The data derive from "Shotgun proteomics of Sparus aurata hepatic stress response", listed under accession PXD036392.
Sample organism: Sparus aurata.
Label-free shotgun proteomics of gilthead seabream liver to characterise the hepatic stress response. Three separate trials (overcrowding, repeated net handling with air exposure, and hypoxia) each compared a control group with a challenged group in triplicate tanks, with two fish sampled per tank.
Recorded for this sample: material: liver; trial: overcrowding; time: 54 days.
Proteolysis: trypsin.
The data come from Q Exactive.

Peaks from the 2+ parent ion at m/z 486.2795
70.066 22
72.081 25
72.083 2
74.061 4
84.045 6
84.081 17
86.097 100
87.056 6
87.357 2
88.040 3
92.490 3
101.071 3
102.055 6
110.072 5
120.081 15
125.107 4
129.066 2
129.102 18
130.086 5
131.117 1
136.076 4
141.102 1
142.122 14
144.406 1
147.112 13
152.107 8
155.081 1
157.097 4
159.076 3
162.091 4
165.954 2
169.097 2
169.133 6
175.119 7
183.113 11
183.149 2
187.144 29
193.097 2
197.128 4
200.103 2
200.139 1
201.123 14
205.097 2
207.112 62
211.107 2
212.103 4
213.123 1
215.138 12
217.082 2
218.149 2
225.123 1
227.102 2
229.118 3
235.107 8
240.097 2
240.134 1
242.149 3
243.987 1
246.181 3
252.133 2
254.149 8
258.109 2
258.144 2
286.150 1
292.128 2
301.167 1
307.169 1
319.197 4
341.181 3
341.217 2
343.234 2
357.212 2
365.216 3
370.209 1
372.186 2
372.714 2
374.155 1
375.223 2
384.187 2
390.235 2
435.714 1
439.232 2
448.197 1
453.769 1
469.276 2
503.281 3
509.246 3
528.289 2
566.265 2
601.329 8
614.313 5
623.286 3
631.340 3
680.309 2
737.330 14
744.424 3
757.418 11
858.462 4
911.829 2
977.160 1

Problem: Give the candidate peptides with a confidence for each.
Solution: LTGVNPATAK, near certain, 99%

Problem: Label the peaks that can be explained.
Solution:
70.066  imm P
72.081  imm V
74.061  imm T
84.081  imm K-NH3
86.097  imm L/I
87.056  imm N
129.102  y1-H2O+
130.086  y1-NH3+
141.102  internal PA-CO
147.112  y1+
157.097  internal GV
159.076  internal TG
169.097  internal PA
187.144  a2+
197.128  b2-H2O+
200.139  y2-H2O+
201.123  y2-NH3+
212.103  internal NP
215.138  b2+
218.149  y2+
240.134  internal TGV-H2O
254.149  b3-H2O+
258.144  internal TGV
301.167  y6++
319.197  y3+
341.181  internal PATA
370.209  y8-H2O++
372.186  internal TGVN
384.187  internal NPAT
390.235  y4+
469.276  y5-H2O+
601.329  y6+
757.418  y8+
858.462  y9+